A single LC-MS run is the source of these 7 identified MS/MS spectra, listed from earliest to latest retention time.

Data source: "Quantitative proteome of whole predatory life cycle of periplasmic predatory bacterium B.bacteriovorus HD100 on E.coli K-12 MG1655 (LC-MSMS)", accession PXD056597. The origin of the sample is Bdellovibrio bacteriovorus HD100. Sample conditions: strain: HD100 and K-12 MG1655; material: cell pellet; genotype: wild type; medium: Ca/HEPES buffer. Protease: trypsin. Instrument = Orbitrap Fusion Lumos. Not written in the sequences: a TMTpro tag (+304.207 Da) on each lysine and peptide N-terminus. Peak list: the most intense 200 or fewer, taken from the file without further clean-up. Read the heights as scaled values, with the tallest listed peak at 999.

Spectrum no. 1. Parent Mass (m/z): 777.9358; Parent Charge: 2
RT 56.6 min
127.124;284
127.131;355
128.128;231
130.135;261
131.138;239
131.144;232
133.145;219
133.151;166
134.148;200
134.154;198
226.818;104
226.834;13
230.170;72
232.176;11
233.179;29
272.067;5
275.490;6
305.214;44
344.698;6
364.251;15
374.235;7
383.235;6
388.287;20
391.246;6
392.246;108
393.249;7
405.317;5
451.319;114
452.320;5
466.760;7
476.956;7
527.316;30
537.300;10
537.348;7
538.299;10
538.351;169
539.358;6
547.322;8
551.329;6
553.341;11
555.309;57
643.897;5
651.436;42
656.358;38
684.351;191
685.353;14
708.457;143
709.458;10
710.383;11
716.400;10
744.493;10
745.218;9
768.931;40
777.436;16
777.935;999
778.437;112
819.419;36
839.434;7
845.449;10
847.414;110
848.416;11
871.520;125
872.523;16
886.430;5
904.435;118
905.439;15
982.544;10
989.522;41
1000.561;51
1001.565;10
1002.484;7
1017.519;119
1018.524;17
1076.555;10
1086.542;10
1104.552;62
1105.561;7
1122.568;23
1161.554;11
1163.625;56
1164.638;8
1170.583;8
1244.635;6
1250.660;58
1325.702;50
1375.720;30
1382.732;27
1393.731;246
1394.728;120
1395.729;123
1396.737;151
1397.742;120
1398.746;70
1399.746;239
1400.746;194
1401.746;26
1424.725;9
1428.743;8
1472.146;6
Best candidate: SYEYGLSK
Probability: 99%
Modifications: only the fixed ones; Monoisotopic mass: 1553.8587 Da; Mass error: -1.0 ppm; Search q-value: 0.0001; Source protein: Putative sporulation protein R (Bd0231, Q6MR68); Protein positions: 67-74; Taxon: Bdellovibrio bacteriovorus; Measured neutral mass: 1553.857 Da
Explained peaks: 127.124 is tag reporter, 127.131 is tag reporter, 128.128 is tag reporter, 130.135 is tag reporter, 131.138 is tag reporter, 131.144 is tag reporter, 133.145 is tag reporter, 133.151 is tag reporter, 134.148 is tag reporter, 134.154 is tag reporter, 305.214 is tag ion, 364.251 is a1+, 392.246 is b1+, 393.249 is b1+ isotope, 451.319 is y1+, 452.320 is y1+ isotope, 527.316 is a2+, 537.300 is b2-H2O+, 538.351 is y2+, 539.358 is y2+ isotope, 555.309 is b2+, 651.436 is y3+, 656.358 is a3+, 684.351 is b3+, 685.353 is b3+ isotope, 708.457 is y4+, 709.458 is y4+ isotope, 768.931 is precursor-H2O++, 777.935 is precursor++, 778.437 is precursor++ isotope, 819.419 is a4+, 847.414 is b4+, 848.416 is b4+ isotope, 871.520 is y5+, 872.523 is y5+ isotope, 886.430 is b5-H2O+, 904.435 is b5+, 905.439 is b5+ isotope, 982.544 is y6-H2O+, 989.522 is a6+, 1000.561 is y6+, 1001.565 is y6+ isotope, 1017.519 is b6+, 1018.524 is b6+ isotope, 1076.555 is a7+, 1086.542 is b7-H2O+, 1104.552 is b7+, 1105.561 is b7+ isotope, 1163.625 is y7+, 1164.638 is y7+ isotope

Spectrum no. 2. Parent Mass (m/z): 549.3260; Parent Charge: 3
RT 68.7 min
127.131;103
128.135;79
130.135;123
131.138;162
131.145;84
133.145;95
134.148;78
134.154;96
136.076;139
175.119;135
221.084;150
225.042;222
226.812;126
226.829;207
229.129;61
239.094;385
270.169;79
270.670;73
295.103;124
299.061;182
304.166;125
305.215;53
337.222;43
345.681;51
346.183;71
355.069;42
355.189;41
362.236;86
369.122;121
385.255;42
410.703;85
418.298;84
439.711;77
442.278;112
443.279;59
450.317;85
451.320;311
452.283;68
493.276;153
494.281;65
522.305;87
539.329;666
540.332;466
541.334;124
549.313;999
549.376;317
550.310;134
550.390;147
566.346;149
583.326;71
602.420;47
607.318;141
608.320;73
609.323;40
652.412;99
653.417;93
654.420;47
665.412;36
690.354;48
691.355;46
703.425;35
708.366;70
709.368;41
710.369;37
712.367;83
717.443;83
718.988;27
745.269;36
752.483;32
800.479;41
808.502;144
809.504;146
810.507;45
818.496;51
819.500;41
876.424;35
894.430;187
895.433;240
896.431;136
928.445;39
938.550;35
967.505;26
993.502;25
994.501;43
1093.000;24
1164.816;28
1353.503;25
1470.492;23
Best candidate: IIADTYVDK
Probability: 90%
Modifications: only the fixed ones; Monoisotopic mass: 1644.9584 Da; Mass error: -1.3 ppm; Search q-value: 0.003; Source protein: Valine--tRNA ligase (valS, Q6MQK8); Protein positions: 260-268; Taxon: Bdellovibrio bacteriovorus; Measured neutral mass: 1644.956 Da
Explained peaks: 127.131 is tag reporter, 128.135 is tag reporter, 130.135 is tag reporter, 131.138 is tag reporter, 131.145 is tag reporter, 133.145 is tag reporter, 134.148 is tag reporter, 134.154 is tag reporter, 136.076 is imm. Y, 305.215 is tag ion, 418.298 is b1+, 451.320 is y1+, 566.346 is y2+, 602.420 is b3+, 665.412 is y3+, 717.443 is b4+, 800.479 is b5-H2O+, 818.496 is b5+, 819.500 is b5+ isotope
Probably co-isolated: GMNTEGVLPGPLR, 3+, precursor 548.97. Ions: 175.119 is y1+, 385.255 is y3+, 442.278 is y4+, 493.276 is b2+, 539.329 is y5+, 607.318 is b3+, 652.412 is y6+, 708.366 is b4+, 808.502 is y8+, 894.430 is b6+, 993.502 is b7+

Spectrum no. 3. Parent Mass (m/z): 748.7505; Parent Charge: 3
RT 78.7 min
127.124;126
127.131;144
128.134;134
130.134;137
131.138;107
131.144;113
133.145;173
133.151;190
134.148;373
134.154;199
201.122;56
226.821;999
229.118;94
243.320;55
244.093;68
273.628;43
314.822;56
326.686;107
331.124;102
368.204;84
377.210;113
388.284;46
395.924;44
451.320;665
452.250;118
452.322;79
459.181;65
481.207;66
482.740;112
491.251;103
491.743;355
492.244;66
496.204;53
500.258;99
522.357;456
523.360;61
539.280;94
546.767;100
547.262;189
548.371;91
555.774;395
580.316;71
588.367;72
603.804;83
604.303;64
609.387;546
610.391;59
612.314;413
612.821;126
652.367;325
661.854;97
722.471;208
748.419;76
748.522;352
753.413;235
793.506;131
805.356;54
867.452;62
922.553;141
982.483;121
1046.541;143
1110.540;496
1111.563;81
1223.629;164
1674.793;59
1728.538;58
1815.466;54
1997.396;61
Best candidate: M[Oxidation]SLTNDQIVEALSAK
Probability: 99%
Modifications: oxidation on M1; Monoisotopic mass: 2243.2328 Da; Mass error: -1.4 ppm; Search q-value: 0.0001; Source protein: Large ribosomal subunit protein bL12 (rplL, Q6MJ06); Protein positions: 1-15; Taxon: Bdellovibrio bacteriovorus; Measured neutral mass: 2243.230 Da
Explained peaks: 127.124 is tag reporter, 127.131 is tag reporter, 128.134 is tag reporter, 130.134 is tag reporter, 131.138 is tag reporter, 131.144 is tag reporter, 133.145 is tag reporter, 133.151 is tag reporter, 134.148 is tag reporter, 134.154 is tag reporter, 201.122 is int(SL), 229.118 is int(VE), 244.093 is int(DQ), 331.124 is int(TND), 451.320 is y1+, 452.250 is b1+, 452.322 is y1+ isotope, 459.181 is int(TNDQ), 522.357 is y2+, 523.360 is y2+ isotope, 539.280 is b2+, 588.367 is b3-CH4SO+, 609.387 is y3+, 610.391 is y3+ isotope, 652.367 is b3+, 722.471 is y4+, 753.413 is b4+, 793.506 is y5+, 867.452 is b5+, 922.553 is y6+, 982.483 is b6+, 1046.541 is b7-CH4SO+, 1110.540 is b7+, 1223.629 is b8+

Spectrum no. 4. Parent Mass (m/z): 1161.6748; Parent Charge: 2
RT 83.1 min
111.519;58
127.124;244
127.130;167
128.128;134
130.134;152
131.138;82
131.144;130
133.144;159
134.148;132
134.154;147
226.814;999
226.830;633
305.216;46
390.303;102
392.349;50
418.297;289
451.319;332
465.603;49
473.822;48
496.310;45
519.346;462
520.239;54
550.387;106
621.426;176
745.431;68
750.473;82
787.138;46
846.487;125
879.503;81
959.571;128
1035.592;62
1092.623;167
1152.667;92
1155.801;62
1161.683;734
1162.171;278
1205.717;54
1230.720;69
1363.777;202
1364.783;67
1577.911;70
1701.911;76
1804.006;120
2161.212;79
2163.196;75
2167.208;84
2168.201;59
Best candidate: LTPETIGTLGGVEEAVK
Probability: 99%
Modifications: only the fixed ones; Monoisotopic mass: 2321.3339 Da; Mass error: +0.5 ppm; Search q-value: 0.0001; Source protein: uroporphyrinogen decarboxylase (hemE, Q6MHT6); Protein positions: 97-113; Taxon: Bdellovibrio bacteriovorus; Measured neutral mass: 2321.335 Da
Explained peaks: 127.124 is tag reporter, 127.130 is tag reporter, 128.128 is tag reporter, 130.134 is tag reporter, 131.138 is tag reporter, 131.144 is tag reporter, 133.144 is tag reporter, 134.148 is tag reporter, 134.154 is tag reporter, 305.216 is tag ion, 390.303 is a1+, 418.297 is b1+, 451.319 is y1+, 519.346 is b2+, 550.387 is y2+, 621.426 is y3+, 745.431 is b4+, 750.473 is y4+, 846.487 is b5+, 879.503 is y5+, 959.571 is b6+, 1035.592 is y7+, 1092.623 is y8+, 1152.667 is precursor-H2O++, 1205.717 is y9+, 1230.720 is b9+, 1363.777 is y11+, 1364.783 is y11+ isotope, 1577.911 is y13+, 1701.911 is b14+, 1804.006 is y15+

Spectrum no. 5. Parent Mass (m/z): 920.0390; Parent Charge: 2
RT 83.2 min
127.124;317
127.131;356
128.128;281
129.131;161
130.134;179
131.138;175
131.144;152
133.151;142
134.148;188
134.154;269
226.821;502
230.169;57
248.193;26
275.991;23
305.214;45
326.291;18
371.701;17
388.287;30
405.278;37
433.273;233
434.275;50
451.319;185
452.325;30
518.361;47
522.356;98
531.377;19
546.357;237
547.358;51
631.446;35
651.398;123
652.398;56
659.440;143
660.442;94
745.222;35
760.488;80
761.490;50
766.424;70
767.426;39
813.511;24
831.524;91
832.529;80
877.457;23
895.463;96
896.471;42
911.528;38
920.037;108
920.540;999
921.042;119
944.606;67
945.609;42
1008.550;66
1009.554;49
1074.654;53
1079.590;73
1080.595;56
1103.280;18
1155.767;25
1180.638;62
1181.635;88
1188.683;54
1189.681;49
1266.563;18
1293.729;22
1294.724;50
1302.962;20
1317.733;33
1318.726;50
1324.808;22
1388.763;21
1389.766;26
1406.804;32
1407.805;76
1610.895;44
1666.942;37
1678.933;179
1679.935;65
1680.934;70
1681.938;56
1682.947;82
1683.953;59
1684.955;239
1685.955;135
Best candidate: QLLTALEDEAK
Probability: 99%
Modifications: only the fixed ones; Monoisotopic mass: 1838.0646 Da; Mass error: -0.6 ppm; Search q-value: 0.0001; Source protein: Ribonuclease Y 1 (rny1, Q6MNQ3); Protein positions: 159-169; Taxon: Bdellovibrio bacteriovorus; Measured neutral mass: 1838.063 Da
Explained peaks: 127.124 is tag reporter, 127.131 is tag reporter, 128.128 is tag reporter, 129.131 is tag reporter, 130.134 is tag reporter, 131.138 is tag reporter, 131.144 is tag reporter, 133.151 is tag reporter, 134.148 is tag reporter, 134.154 is tag reporter, 305.214 is tag ion, 405.278 is a1+, 433.273 is b1+, 434.275 is b1+ isotope, 451.319 is y1+, 452.325 is y1+ isotope, 518.361 is a2+, 522.356 is y2+, 546.357 is b2+, 547.358 is b2+ isotope, 631.446 is a3+, 651.398 is y3+, 652.398 is y3+ isotope, 659.440 is b3+, 660.442 is b3+ isotope, 760.488 is b4+, 761.490 is b4+ isotope, 766.424 is y4+, 767.426 is y4+ isotope, 813.511 is b5-H2O+, 831.524 is b5+, 832.529 is b5+ isotope, 877.457 is y5-H2O+, 895.463 is y5+, 896.471 is y5+ isotope, 911.528 is precursor-NH3++, 920.037 is precursor++, 944.606 is b6+, 945.609 is b6+ isotope, 1008.550 is y6+, 1009.554 is y6+ isotope, 1079.590 is y7+, 1080.595 is y7+ isotope, 1180.638 is y8+, 1181.635 is y8+ isotope, 1188.683 is b8+, 1189.681 is b8+ isotope, 1293.729 is y9+, 1388.763 is b10+, 1389.766 is y10-NH3+, 1406.804 is y10+

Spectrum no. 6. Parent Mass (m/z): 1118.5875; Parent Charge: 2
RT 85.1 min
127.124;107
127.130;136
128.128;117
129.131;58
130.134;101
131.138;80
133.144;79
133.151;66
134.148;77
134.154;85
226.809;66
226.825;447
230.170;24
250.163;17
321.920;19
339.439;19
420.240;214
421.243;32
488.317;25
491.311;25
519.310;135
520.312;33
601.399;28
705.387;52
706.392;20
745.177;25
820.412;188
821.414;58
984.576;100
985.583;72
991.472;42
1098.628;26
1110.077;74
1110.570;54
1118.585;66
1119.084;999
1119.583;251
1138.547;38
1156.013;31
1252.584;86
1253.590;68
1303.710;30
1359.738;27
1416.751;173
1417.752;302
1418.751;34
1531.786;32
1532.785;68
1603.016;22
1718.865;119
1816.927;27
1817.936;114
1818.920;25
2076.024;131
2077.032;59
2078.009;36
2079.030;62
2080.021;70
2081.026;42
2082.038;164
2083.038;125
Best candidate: DVWDGGGFNPNATLTVLR
Probability: 99%
Modifications: only the fixed ones; Monoisotopic mass: 2235.1609 Da; Mass error: -0.2 ppm; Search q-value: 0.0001; Source protein: Cis/trans isomerase (cti, Q6MMH8); Protein positions: 473-490; Taxon: Bdellovibrio bacteriovorus; Measured neutral mass: 2235.160 Da
Explained peaks: 127.124 is tag reporter, 127.130 is tag reporter, 128.128 is tag reporter, 129.131 is tag reporter, 130.134 is tag reporter, 131.138 is tag reporter, 133.144 is tag reporter, 133.151 is tag reporter, 134.148 is tag reporter, 134.154 is tag reporter, 420.240 is b1+, 421.243 is b1+ isotope, 488.317 is y4+, 491.311 is a2+, 519.310 is b2+, 520.312 is b2+ isotope, 601.399 is y5+, 705.387 is b3+, 706.392 is b3+ isotope, 820.412 is b4+, 821.414 is b4+ isotope, 984.576 is y9+, 985.583 is y9+ isotope, 991.472 is b7+, 1098.628 is y10+, 1110.077 is precursor-NH3++, 1110.570 is precursor-NH3++ isotope, 1118.585 is precursor++, 1138.547 is b8+, 1252.584 is b9+, 1253.590 is b9+ isotope, 1359.738 is y13+, 1416.751 is y14+, 1531.786 is y15+, 1816.927 is y17+

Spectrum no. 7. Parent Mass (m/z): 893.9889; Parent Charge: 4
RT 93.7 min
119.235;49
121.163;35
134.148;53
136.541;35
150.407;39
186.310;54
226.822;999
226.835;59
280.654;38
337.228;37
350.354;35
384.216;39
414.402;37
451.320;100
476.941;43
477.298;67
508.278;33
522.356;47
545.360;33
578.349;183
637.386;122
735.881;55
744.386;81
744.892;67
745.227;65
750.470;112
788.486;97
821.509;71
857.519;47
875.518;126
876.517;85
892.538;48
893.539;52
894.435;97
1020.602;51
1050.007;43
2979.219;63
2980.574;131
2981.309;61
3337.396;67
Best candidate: TATPLSPNSANELGAGIVNAEAAVQAAIDAK
Probability: 90%
Modifications: only the fixed ones; Monoisotopic mass: 3571.9343 Da; Mass error: -2.2 ppm; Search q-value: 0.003; Source protein: Serine protease, subtilase family (Bd2269, Q6MKV8); Protein positions: 519-549; Taxon: Bdellovibrio bacteriovorus; Measured neutral mass: 3571.926 Da
Explained peaks: 134.148 is tag reporter, 451.320 is y1+, 477.298 is b2+, 522.356 is y2+, 578.349 is b3+, 637.386 is y3+, 750.470 is y4+, 788.486 is b5+, 821.509 is y5+, 875.518 is b6+, 876.517 is b6+ isotope, 1020.602 is y7+